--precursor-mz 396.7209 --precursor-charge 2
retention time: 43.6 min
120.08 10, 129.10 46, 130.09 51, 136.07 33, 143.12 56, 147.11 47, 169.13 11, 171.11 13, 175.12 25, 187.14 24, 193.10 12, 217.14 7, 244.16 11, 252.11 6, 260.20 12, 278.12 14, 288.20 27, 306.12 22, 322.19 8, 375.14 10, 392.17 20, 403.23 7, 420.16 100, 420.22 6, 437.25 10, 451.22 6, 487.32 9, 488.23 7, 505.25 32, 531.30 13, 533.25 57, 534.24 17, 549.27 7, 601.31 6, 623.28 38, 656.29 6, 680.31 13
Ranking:
- (-17.03)-QGHNLLK 98%
PTMs: cyclisation to pyroglutamate on the N-terminus
Chemical formula: C35H57N11O10
Calculated monoisotopic mass: 791.4290 Da
Mass error: -2.2 ppm
Intensity explained: 54%
Order taken from the database: Q1-H3
Peak assignments: y1 147.11, y2 260.20, y4 487.32, y4^2 244.16, b3 306.12, b4 420.16, b5 533.25, y1-H2O 129.10, y1-NH3 130.09, a3 278.12, a4 392.17, a5 505.25, internal HN 252.11

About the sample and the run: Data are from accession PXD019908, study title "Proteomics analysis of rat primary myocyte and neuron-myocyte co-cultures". Species sampled: Rattus norvegicus. The sample was digested using trypsin. The instrument was Q Exactive.